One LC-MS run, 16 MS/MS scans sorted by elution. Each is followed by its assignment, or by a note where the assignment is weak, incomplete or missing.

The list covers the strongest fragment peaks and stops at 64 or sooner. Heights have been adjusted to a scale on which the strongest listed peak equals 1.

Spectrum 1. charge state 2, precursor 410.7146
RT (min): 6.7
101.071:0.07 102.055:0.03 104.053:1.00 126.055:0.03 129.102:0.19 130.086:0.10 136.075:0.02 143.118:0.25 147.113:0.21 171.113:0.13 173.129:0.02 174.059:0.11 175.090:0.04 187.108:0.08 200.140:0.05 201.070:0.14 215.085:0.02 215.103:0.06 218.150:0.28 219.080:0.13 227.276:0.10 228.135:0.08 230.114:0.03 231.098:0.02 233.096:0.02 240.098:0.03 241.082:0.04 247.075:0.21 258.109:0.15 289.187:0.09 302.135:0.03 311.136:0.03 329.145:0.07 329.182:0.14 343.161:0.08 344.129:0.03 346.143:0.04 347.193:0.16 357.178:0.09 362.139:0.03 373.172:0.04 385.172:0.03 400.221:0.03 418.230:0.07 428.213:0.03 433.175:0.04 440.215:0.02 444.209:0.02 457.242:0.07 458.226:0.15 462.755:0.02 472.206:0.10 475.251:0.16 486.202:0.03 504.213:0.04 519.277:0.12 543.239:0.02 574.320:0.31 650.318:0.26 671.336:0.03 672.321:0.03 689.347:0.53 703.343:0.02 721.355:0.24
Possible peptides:
  VAMTEAAK: 99%
Matched intensity: 48%
Order not fixed by the main ion series: none
Marked peaks:
147.113: y1
218.150: y2
289.187: y3
418.230: y4
519.277: y5
650.318: y6
721.355: y7
171.113: b2
129.102: y1-H2O
130.086: y1-NH3
200.140: y2-H2O
400.221: y4-H2O
703.343: y7-H2O
143.118: a2
215.085: internal MT-H2O
231.098: internal TE
233.096: internal MT
302.135: internal TEA
344.129: internal MTE-H2O
362.139: internal MTE
373.172: internal TEAA
433.175: internal AMTE
102.055: immonium E
104.053: immonium M

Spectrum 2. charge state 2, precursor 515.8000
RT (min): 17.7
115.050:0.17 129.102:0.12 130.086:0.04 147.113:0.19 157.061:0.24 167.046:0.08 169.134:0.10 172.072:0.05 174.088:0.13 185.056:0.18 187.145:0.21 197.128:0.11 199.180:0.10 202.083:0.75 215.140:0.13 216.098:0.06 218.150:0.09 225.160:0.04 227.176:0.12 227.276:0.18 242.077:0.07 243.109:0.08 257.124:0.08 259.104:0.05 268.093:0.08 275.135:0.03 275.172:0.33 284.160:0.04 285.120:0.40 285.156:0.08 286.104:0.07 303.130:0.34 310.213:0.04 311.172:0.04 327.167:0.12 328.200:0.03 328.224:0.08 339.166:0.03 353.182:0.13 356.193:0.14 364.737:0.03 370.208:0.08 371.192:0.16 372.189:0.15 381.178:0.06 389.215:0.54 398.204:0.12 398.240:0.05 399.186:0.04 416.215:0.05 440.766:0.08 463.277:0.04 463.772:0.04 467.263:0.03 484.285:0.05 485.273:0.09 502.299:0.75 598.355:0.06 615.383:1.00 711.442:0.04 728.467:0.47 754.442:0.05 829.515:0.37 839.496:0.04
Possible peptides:
  SNTLIINGAK: 99%
Matched intensity: 79%
Order not fixed by the main ion series: S1-N2
Marked peaks:
147.113: y1
218.150: y2
275.172: y3
389.215: y4
502.299: y5
615.383: y6
728.467: y7
364.737: y7^2
829.515: y8
202.083: b2
303.130: b3
416.215: b4
129.102: y1-H2O
130.086: y1-NH3
372.189: y4-NH3
485.273: y5-NH3
598.355: y6-NH3
711.442: y7-NH3
463.277: y9-H2O^2
463.772: y9-NH3^2
185.056: b2-NH3
285.120: b3-H2O
286.104: b3-NH3
398.204: b4-H2O
399.186: b4-NH3
174.088: a2
275.135: a3
172.072: internal NG
187.145: internal TL-CO
197.128: internal TL-H2O
199.180: internal LI-CO
215.140: internal TL
216.098: internal NT
227.176: internal LI
243.109: internal NGA
285.156: internal ING
310.213: internal TLI-H2O
328.224: internal TLI
356.193: internal INGA
398.240: internal IING

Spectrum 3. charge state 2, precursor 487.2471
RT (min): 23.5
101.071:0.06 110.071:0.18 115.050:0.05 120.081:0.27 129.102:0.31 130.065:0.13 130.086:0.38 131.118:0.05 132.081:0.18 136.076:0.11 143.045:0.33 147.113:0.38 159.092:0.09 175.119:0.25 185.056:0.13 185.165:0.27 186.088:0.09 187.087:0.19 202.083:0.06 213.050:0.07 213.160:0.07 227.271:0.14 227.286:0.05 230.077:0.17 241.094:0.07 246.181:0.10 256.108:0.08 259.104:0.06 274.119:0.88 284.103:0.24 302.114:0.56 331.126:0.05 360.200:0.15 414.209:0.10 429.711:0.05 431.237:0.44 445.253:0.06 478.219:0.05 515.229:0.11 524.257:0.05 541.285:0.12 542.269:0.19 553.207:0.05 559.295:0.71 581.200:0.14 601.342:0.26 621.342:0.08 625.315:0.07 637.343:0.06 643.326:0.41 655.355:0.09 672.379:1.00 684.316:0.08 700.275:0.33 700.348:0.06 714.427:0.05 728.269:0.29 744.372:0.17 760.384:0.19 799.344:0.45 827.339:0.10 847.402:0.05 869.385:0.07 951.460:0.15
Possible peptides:
  DWLQAGQR: 99%
Matched intensity: 39%
Order not fixed by the main ion series: D1-W2, G6-Q7
Marked peaks:
175.119: y1
360.200: y3
431.237: y4
559.295: y5
672.379: y6
302.114: b2
414.209: y4-NH3
542.269: y5-NH3
655.355: y6-NH3
284.103: b2-H2O
274.119: a2
101.071: immonium Q
159.092: immonium W

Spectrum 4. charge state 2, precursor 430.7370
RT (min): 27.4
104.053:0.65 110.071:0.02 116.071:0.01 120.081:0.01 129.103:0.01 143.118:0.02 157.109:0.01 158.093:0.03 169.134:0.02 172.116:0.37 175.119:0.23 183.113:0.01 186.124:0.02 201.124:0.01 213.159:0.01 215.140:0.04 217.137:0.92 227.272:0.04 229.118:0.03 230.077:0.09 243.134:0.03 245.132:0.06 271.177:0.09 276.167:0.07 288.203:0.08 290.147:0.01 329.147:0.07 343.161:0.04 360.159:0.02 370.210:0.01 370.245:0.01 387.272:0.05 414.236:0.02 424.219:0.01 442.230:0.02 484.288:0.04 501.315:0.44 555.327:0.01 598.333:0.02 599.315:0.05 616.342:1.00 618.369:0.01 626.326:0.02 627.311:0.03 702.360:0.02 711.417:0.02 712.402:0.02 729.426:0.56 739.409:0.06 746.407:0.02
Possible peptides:
  MLDNVLR: 99%
Matched intensity: 84%
Order not fixed by the main ion series: none
Marked peaks:
175.119: y1
288.203: y2
387.272: y3
501.315: y4
616.342: y5
729.426: y6
245.132: b2
360.159: b3
157.109: y1-H2O
158.093: y1-NH3
271.177: y2-NH3
370.245: y3-NH3
484.288: y4-NH3
598.333: y5-H2O
599.315: y5-NH3
711.417: y6-H2O
712.402: y6-NH3
217.137: a2
201.124: internal LD-CO
213.159: internal VL
229.118: internal LD
230.077: internal DN
329.147: internal DNV
343.161: internal LDN
442.230: internal LDNV
104.053: immonium M

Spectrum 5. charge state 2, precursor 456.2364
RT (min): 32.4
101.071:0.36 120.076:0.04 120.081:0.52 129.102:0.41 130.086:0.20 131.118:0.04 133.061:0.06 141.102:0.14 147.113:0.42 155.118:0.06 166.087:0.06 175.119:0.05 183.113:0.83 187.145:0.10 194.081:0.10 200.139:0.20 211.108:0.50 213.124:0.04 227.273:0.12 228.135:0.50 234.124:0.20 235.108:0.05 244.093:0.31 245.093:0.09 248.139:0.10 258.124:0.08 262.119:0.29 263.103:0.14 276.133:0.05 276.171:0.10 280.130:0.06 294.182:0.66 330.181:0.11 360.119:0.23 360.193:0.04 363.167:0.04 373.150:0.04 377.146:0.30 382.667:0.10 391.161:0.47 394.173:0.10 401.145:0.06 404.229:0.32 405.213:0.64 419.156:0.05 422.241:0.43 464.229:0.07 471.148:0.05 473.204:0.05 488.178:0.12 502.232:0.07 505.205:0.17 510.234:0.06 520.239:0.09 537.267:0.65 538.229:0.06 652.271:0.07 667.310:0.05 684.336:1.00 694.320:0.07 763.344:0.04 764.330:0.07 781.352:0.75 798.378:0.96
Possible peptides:
  LNFDQFK: 99%
Matched intensity: 77%
Order not fixed by the main ion series: none
Marked peaks:
147.113: y1
294.182: y2
422.241: y3
537.267: y4
684.336: y5
798.378: y6
228.135: b2
129.102: y1-H2O
130.086: y1-NH3
276.171: y2-H2O
404.229: y3-H2O
405.213: y3-NH3
520.239: y4-NH3
667.310: y5-NH3
781.352: y6-NH3
211.108: b2-NH3
473.204: b4-NH3
200.139: a2
234.124: internal NF-CO
235.108: internal FD-CO
244.093: internal DQ
248.139: internal QF-CO
262.119: internal NF
263.103: internal FD
276.133: internal QF
377.146: internal NFD
391.161: internal FDQ
505.205: internal NFDQ
538.229: internal FDQF
101.071: immonium Q
120.081: immonium F

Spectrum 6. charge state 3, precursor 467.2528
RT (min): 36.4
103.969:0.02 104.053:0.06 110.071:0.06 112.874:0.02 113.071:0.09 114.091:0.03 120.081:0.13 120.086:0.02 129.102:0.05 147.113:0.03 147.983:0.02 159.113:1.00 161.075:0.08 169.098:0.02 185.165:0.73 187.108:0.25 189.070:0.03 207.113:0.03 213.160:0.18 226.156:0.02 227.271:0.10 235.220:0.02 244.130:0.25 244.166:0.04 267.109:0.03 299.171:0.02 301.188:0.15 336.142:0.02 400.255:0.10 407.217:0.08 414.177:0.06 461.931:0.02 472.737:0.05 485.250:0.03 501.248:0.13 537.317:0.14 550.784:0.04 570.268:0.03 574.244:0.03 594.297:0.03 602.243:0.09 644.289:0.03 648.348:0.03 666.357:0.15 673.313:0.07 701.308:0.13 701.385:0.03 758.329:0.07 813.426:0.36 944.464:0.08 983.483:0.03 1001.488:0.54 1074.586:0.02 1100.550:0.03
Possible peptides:
  IVSVGMFEHVGPK: 99%
Matched intensity: 84%
Order not fixed by the main ion series: I1-V2
Marked peaks:
147.113: y1
244.166: y2
301.188: y3
400.255: y4
537.317: y5
666.357: y6
813.426: y7
407.217: y7^2
944.464: y8
472.737: y8^2
1001.488: y9
501.248: y9^2
1100.550: y10
550.784: y10^2
594.297: y11^2
213.160: b2
129.102: y1-H2O
226.156: y2-H2O
648.348: y6-H2O
983.483: y9-H2O
185.165: a2
159.113: internal VS-CO
161.075: internal GM-CO
169.098: internal VS-H2O
187.108: internal VS
189.070: internal GM
244.130: internal SVG
267.109: internal EH
414.177: internal FEH
104.053: immonium M
110.071: immonium H
120.081: immonium F

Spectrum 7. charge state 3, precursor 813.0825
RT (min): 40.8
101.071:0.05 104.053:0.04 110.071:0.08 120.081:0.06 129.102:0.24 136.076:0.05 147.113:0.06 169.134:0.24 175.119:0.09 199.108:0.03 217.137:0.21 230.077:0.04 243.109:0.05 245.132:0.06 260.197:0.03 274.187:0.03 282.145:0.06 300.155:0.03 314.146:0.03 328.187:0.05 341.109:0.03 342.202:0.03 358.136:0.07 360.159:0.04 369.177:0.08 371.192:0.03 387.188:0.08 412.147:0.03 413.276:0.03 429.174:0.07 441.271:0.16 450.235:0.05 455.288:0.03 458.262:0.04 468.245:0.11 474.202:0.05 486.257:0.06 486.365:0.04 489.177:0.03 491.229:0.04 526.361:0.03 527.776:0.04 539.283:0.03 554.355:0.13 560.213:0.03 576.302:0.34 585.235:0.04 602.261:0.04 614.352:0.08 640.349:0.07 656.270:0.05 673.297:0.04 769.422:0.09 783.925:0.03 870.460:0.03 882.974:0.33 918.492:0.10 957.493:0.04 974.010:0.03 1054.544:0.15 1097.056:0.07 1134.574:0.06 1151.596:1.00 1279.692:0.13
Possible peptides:
  LMDNQAPTTSVKPPSGPNGAWLR: 99%
Matched intensity: 68%
Order not fixed by the main ion series: L1-M2, P7-T8, T9-V11, G16-L22
Marked peaks:
175.119: y1
870.460: y8
957.493: y9
1054.544: y10
527.776: y10^2
1151.596: y11
576.302: y11^2
1279.692: y12
640.349: y12^2
783.925: y15^2
882.974: y17^2
918.492: y18^2
1097.056: y21^2
245.132: b2
360.159: b3
474.202: b4
602.261: b5
673.297: b6
1134.574: y11-NH3
974.010: y19-NH3^2
585.235: b5-NH3
656.270: b6-NH3
217.137: a2
199.108: internal PT
230.077: internal DN
243.109: internal NQ
282.145: internal PPS
300.155: internal PTT
314.146: internal NQA
358.136: internal DNQ
371.192: internal APTT
387.188: internal PTTS
429.174: internal DNQA
486.257: internal PTTSV
489.177: internal MDNQ
614.352: internal PTTSVK
101.071: immonium Q
104.053: immonium M

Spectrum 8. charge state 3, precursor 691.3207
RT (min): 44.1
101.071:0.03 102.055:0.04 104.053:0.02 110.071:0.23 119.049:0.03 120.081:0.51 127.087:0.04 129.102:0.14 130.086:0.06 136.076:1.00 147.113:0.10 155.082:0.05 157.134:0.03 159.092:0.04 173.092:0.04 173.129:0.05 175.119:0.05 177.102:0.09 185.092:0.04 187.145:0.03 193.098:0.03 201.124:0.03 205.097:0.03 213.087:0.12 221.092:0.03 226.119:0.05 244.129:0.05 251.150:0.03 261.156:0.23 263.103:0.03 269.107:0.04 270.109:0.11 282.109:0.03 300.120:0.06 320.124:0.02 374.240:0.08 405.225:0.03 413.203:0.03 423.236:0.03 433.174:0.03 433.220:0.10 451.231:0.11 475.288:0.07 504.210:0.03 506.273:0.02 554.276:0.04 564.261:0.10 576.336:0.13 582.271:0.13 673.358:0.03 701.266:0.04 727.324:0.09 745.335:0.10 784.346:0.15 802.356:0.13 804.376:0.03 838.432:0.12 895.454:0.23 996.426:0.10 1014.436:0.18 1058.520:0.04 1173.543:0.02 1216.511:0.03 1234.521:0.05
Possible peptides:
  EAIHMYGPDYGFDTTINK: 99%
Matched intensity: 90%
Order not fixed by the main ion series: E1-H4, F12-D13
Marked peaks:
147.113: y1
261.156: y2
374.240: y3
475.288: y4
576.336: y5
838.432: y7
895.454: y8
1058.520: y9
1173.543: y10
451.231: b4
226.119: b4^2
582.271: b5
745.335: b6
802.356: b7
1014.436: b9
1234.521: b11
129.102: y1-H2O
130.086: y1-NH3
244.129: y2-NH3
673.358: y6-H2O
433.220: b4-H2O
564.261: b5-H2O
727.324: b6-H2O
784.346: b7-H2O
996.426: b9-H2O
1216.511: b11-H2O
102.055: a1
173.092: a2
423.236: a4
554.276: a5
127.087: internal GP-CO
155.082: internal GP
177.102: internal GF-CO
185.092: internal PD-CO
193.098: internal YG-CO
205.097: internal GF
213.087: internal PD
221.092: internal YG
251.150: internal IH
263.103: internal FD
269.107: internal HM
270.109: internal GPD
320.124: internal GFD
433.174: internal YGPD
104.053: immonium M
110.071: immonium H
120.081: immonium F
136.076: immonium Y

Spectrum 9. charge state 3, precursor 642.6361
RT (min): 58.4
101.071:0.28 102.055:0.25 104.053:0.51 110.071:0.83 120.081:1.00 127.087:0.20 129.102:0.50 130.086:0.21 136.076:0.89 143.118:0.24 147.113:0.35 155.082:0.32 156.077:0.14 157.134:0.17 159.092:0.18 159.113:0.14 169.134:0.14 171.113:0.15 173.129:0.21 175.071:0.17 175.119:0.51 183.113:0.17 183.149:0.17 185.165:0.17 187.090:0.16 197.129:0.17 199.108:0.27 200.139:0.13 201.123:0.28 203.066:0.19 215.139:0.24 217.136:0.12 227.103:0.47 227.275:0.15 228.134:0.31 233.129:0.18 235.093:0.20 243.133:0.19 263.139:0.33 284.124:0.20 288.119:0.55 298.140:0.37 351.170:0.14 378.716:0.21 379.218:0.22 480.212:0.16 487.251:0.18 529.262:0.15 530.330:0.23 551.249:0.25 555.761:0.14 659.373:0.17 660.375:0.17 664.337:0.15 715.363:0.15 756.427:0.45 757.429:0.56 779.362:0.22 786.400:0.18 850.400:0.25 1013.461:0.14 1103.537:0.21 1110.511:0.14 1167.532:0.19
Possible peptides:
  DSVGAVVMGPYADLAEGM(+15.99)K: 99%
Matched intensity: 37%
Order not fixed by the main ion series: D1-S2, V3-V6, V7-M8, G17-M18
Marked peaks:
147.113: y1
351.170: y3
480.212: y4
551.249: y5
664.337: y6
779.362: y7
850.400: y8
1013.461: y9
1110.511: y10
555.761: y10^2
1167.532: y11
203.066: b2
529.262: b6
129.102: y1-H2O
130.086: y1-NH3
487.251: y5-CH4SO
715.363: y7-CH4SO
786.400: y8-CH4SO
1103.537: y11-CH4SO
284.124: b3-H2O
175.071: a2
228.134: internal VGA
102.055: immonium E
104.053: immonium M
136.076: immonium Y

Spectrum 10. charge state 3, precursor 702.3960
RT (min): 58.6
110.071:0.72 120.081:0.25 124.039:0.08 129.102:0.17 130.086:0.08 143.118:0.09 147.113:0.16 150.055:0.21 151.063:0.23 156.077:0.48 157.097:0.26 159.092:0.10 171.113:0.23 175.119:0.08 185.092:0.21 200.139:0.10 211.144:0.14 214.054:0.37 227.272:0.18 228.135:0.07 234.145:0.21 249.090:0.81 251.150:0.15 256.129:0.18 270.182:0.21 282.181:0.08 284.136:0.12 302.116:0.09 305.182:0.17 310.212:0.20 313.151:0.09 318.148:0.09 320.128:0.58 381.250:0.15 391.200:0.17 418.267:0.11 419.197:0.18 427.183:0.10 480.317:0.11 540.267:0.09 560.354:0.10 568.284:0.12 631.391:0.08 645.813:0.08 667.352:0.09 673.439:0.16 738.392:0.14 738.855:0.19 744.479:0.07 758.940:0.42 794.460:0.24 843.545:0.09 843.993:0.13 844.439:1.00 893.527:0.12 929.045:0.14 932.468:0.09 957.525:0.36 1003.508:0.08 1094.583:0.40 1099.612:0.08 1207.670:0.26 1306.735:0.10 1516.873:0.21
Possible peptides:
  TM(+15.99)AVVAPLVLHLPAEEIASK: 99%
Matched intensity: 70%
Order not fixed by the main ion series: T1-M2, P7-L8, P13-E16
Marked peaks:
147.113: y1
234.145: y2
305.182: y3
418.267: y4
844.439: y8
957.525: y9
1094.583: y10
1207.670: y11
1306.735: y12
1516.873: y14
758.940: y14^2
794.460: y15^2
843.993: y16^2
893.527: y17^2
929.045: y18^2
249.090: b2
320.128: b3
419.197: b4
129.102: y1-H2O
130.086: y1-NH3
185.092: b2-CH4SO
256.129: b3-CH4SO
302.116: b3-H2O
391.200: a4
143.118: internal AV-CO
171.113: internal AV
211.144: internal PL
251.150: internal LH
270.182: internal AVV
282.181: internal APL
310.212: internal PLV
318.148: internal M(+15.99)AV
381.250: internal VAPL
427.183: internal PAEE
540.267: internal PAEEI
560.354: internal PLVLH
673.439: internal PLVLHL
110.071: immonium H

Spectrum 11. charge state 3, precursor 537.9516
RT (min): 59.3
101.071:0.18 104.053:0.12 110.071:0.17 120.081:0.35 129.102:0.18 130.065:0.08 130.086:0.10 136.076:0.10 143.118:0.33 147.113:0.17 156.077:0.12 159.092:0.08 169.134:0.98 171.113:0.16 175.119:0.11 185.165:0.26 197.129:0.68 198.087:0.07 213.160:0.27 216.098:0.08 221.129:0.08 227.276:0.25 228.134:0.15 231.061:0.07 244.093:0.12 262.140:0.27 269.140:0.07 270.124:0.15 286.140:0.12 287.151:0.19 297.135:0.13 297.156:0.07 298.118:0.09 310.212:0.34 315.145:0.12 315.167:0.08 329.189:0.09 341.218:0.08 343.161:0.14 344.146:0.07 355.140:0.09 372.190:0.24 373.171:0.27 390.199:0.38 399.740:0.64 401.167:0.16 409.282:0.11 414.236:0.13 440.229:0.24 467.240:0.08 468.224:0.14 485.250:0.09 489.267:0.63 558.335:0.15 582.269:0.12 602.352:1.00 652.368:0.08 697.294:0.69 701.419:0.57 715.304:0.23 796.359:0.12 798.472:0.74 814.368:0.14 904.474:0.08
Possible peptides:
  QWGIDDVPVIVQDK: 99%
Matched intensity: 83%
Order not fixed by the main ion series: Q1-W2, G3-I4
Marked peaks:
147.113: y1
262.140: y2
390.199: y3
489.267: y4
602.352: y5
701.419: y6
798.472: y7
399.740: y7^2
315.145: b2
485.250: b4
715.304: b6
814.368: b7
129.102: y1-H2O
130.086: y1-NH3
372.190: y3-H2O
373.171: y3-NH3
297.135: b2-H2O
298.118: b2-NH3
355.140: b3-NH3
467.240: b4-H2O
468.224: b4-NH3
582.269: b5-H2O
697.294: b6-H2O
796.359: b7-H2O
101.071: a1
287.151: a2
143.118: internal GI-CO
169.134: internal VP-CO
171.113: internal GI
185.165: internal VI-CO
197.129: internal VP
213.160: internal VI
216.098: internal QD-CO
228.134: internal VQ
231.061: internal DD
244.093: internal QD
286.140: internal GID
310.212: internal PVI
341.218: internal IVQ
343.161: internal VQD
344.146: internal IDD
401.167: internal GIDD
409.282: internal VPVI
652.368: internal PVIVQD
159.092: immonium W

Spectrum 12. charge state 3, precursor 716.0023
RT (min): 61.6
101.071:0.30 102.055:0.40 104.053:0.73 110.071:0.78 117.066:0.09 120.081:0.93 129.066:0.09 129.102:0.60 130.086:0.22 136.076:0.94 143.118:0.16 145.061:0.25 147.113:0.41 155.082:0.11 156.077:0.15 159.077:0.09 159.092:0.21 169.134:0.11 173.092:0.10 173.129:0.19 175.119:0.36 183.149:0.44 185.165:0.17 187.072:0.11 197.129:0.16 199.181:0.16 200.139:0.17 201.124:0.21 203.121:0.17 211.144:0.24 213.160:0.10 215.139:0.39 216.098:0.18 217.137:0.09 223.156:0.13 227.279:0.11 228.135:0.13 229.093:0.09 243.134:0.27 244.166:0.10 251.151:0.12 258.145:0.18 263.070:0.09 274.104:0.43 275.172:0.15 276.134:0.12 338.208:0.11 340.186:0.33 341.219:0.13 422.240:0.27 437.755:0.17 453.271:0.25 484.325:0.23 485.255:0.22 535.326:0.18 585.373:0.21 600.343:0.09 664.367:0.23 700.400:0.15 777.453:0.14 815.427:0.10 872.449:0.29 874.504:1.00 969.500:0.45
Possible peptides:
  SGEIDM(+15.99)TYNNMPIELFQK: 50%
  SGEIDMTYNNM(+15.99)PIELFQK: 50%
These differ only in where the modification sits.
Marked peaks (best match):
147.113: y1
275.172: y2
422.240: y3
535.326: y4
664.367: y5
777.453: y6
874.504: y7
437.755: y7^2
145.061: b2
274.104: b3
129.102: y1-H2O
130.086: y1-NH3
258.145: y2-NH3
117.066: a2
340.186: internal PIE
453.271: internal PIEL
600.343: internal PIELF
101.071: immonium Q
102.055: immonium E
104.053: immonium M
120.081: immonium F
136.076: immonium Y

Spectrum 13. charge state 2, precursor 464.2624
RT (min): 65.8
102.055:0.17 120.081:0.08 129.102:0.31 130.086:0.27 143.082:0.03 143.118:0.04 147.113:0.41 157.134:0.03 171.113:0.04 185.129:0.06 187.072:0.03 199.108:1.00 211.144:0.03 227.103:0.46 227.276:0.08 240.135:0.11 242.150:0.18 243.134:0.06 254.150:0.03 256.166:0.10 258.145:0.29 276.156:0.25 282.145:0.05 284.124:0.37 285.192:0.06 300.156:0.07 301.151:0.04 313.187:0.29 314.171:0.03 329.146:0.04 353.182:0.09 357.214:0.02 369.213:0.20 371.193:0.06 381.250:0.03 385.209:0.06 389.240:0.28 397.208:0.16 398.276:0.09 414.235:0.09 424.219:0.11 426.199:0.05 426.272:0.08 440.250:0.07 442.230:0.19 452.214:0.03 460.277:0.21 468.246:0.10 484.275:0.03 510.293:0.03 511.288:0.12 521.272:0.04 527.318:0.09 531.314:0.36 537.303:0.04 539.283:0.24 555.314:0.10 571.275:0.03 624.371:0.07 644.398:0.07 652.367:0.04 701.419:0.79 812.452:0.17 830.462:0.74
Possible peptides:
  PEQLAELK: 55%
  EPQLALEK: 15%
  other: 30%
Marked peaks (best match):
147.113: y1
389.240: y3
460.277: y4
701.419: y6
830.462: y7
227.103: b2
468.246: b4
539.283: b5
129.102: y1-H2O
130.086: y1-NH3
812.452: y7-H2O
521.272: b5-H2O
199.108: a2
440.250: a4
511.288: a5
157.134: internal LA-CO
185.129: internal LA
242.150: internal QL
243.134: internal EL
313.187: internal QLA
314.171: internal LAE
353.182: internal EQL-H2O
371.193: internal EQL
442.230: internal EQLA
102.055: immonium E

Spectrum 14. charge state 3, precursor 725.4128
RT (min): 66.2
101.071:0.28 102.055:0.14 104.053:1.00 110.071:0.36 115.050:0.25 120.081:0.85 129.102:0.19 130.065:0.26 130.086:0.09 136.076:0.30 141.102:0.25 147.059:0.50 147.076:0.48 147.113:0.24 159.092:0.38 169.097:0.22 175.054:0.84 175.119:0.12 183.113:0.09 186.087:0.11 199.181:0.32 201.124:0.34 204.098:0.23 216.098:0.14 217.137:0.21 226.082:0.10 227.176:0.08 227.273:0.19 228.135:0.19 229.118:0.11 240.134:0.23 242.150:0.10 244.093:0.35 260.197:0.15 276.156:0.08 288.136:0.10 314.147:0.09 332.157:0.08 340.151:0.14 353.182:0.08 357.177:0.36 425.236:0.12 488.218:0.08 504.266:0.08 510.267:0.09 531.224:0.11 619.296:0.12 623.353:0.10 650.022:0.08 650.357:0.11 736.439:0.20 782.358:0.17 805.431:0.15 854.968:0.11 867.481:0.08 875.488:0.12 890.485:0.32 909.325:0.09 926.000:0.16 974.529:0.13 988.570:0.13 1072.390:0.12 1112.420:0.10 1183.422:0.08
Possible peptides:
  LIPAAVEGGLHQIETASGAVLK: 90%
Matched intensity: 23%
Order not fixed by the main ion series: E7-Q12, E14-V20
Marked peaks:
147.113: y1
260.197: y2
875.488: y9
988.570: y10
805.431: y16^2
854.968: y17^2
890.485: y18^2
926.000: y19^2
974.529: y20^2
650.022: y20^3
227.176: b2
129.102: y1-H2O
130.086: y1-NH3
199.181: a2
101.071: immonium Q
102.055: immonium E
110.071: immonium H
650.357: y20^3 13C
Probable co-eluting peptide: ALSHTLLMFDNFYDVEEK, 3+, precursor 724.68. Ions: y2 276.156, y4 504.266, b5 510.267, y5 619.296, b6 623.353, b7 736.439, y6 782.358, b8 867.481

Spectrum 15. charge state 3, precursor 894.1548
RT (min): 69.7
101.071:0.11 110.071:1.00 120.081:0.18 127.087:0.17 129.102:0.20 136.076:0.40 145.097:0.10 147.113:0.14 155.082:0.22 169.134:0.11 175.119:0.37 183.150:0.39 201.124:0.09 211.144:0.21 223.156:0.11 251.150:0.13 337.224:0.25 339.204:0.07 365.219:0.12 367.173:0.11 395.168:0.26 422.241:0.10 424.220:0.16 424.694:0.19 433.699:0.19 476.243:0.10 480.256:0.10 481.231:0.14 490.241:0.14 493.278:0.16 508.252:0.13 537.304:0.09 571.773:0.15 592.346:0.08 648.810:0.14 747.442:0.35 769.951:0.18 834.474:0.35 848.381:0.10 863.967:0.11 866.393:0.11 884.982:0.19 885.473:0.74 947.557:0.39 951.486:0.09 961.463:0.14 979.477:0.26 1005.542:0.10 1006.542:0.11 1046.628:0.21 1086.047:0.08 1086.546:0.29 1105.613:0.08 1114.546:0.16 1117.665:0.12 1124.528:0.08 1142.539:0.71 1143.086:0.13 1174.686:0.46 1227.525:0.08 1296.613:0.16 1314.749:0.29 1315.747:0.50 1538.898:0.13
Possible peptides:
  HIGGHGYGSIYPGPIGAVISPLLGGYK: 90%
Matched intensity: 66%
Order not fixed by the main ion series: H1-I2, G3-S9, P12-G13, P14-I15, P21-L22, G24-Y26
Marked peaks:
147.113: y1
424.220: y4
537.304: y5
747.442: y7
834.474: y8
947.557: y9
1046.628: y10
1117.665: y11
1174.686: y12
1538.898: y16
769.951: y16^2
251.150: b2
866.393: b9
433.699: b9^2
979.477: b10
490.241: b10^2
1142.539: b11
571.773: b11^2
1296.613: b13
648.810: b13^2
129.102: y1-H2O
848.381: b9-H2O
424.694: b9-H2O^2
961.463: b10-H2O
481.231: b10-H2O^2
1124.528: b11-H2O
223.156: a2
951.486: a10
1114.546: a11
127.087: internal PG-CO
155.082: internal PG
183.150: internal PI-CO
201.124: internal SI
211.144: internal PI
339.204: internal PIGA
365.219: internal PGPI
422.241: internal PGPIG
493.278: internal PGPIGA
110.071: immonium H
136.076: immonium Y

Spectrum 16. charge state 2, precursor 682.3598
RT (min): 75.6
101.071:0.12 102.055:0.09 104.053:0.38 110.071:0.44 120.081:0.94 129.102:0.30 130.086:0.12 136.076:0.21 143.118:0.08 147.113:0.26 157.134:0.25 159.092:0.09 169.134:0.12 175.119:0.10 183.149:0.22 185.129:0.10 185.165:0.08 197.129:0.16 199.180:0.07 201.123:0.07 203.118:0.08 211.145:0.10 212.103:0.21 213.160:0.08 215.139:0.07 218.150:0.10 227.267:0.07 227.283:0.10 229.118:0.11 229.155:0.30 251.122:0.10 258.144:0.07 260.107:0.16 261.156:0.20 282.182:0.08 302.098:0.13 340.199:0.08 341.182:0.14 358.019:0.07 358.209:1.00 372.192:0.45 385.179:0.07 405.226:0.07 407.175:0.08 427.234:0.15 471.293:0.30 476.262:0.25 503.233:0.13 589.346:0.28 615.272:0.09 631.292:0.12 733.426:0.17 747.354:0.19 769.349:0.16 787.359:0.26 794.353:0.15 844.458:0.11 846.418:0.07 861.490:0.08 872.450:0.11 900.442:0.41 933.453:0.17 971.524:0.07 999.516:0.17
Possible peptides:
  (-17.03)-QIFMQYVLPNK: 99%
Matched intensity: 55%
Order not fixed by the main ion series: Q1-F3
Marked peaks:
147.113: y1
261.156: y2
358.209: y3
471.293: y4
733.426: y6
861.490: y7
372.192: b3
503.233: b4
631.292: b5
794.353: b6
129.102: y1-H2O
130.086: y1-NH3
340.199: y3-H2O
341.182: y3-NH3
844.458: y7-NH3
197.129: a2
183.149: internal LP-CO
185.165: internal VL-CO
211.145: internal LP
212.103: internal PN
213.160: internal VL
260.107: internal MQ
407.175: internal FMQ
101.071: immonium Q
104.053: immonium M
120.081: immonium F
136.076: immonium Y

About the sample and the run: Protease: trypsin. The technique used to fragment the peptides was HCD.